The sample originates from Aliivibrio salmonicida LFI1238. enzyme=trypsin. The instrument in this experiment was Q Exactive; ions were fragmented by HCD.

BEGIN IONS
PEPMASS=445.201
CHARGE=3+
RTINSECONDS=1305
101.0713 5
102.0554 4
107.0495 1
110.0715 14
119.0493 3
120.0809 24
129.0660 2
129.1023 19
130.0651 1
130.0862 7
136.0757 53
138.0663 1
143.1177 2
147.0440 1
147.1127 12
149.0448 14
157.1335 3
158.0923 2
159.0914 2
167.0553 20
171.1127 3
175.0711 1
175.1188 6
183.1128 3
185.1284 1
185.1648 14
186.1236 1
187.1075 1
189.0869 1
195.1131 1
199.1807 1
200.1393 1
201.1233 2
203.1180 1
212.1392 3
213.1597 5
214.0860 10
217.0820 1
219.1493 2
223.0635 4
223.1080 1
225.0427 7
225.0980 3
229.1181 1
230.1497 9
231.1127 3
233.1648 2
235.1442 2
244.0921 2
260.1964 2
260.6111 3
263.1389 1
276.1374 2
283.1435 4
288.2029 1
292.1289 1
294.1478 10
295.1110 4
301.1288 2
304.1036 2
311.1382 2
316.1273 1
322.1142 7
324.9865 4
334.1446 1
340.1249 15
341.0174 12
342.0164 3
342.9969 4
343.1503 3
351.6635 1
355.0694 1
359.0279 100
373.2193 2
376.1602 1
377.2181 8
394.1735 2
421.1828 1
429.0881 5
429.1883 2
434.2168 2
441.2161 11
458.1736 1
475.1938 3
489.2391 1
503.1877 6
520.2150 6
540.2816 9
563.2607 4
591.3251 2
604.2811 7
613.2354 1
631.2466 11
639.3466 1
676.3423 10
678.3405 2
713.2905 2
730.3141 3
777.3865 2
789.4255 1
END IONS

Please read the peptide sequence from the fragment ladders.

Neutral mass 1332.581 Da (precursor m/z 445.201, 3+).

The y ladder begins at 19.018 (water plus a proton) and is read from the C-terminus:
y1 147.1127: +128.0949 = K
y2 294.1478: +147.0351 = M(+15.99)
y3 441.2161: +147.0683 = F
y4 604.2811: +163.0650 = Y
Remaining mass between the last y ion and MH+: 729.31 = unidentified residues

b fragments, read from the N-terminus, starting with one proton (1.007):
b(n) 340.1249: +339.1176 = unidentified residues
b(n) 503.1877: +163.0628 = Y
b(n) 631.2466: +128.0589 = Q
b(n) 730.3141: +99.0675 = V

Sequence with mass gaps: <339.1176>YQVYFM[Oxidation]K.

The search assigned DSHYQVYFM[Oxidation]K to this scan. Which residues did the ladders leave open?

DSH weighs 339.118, for the gap of 339.1176.
Total: 1332.581 Da calculated, 1332.581 Da from the precursor.

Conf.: 99%
Peak identities:
m/z 147.1127: y1+
m/z 294.1478: y2+
m/z 441.2161: y3+
m/z 604.2811: y4+
m/z 340.1249: b3+
m/z 503.1877: b4+
m/z 631.2466: b5+
m/z 316.1273: b5++
m/z 730.3141: b6+
m/z 129.1023: y1-H2O+
m/z 130.0862: y1-NH3+
m/z 230.1497: y2-CH4SO+
m/z 276.1374: y2-H2O+
m/z 377.2181: y3-CH4SO+
m/z 540.2816: y4-CH4SO+
m/z 639.3466: y5-CH4SO+
m/z 322.1142: b3-H2O+
m/z 613.2354: b5-H2O+
m/z 713.2905: b6-NH3+
m/z 175.0711: a2+
m/z 475.1938: a4+
m/z 429.1883: int HYQ
m/z 458.1736: int YFM[Oxidation]
m/z 101.0713: Q immonium
m/z 110.0715: H immonium
m/z 120.0809: F immonium
m/z 136.0757: Y immonium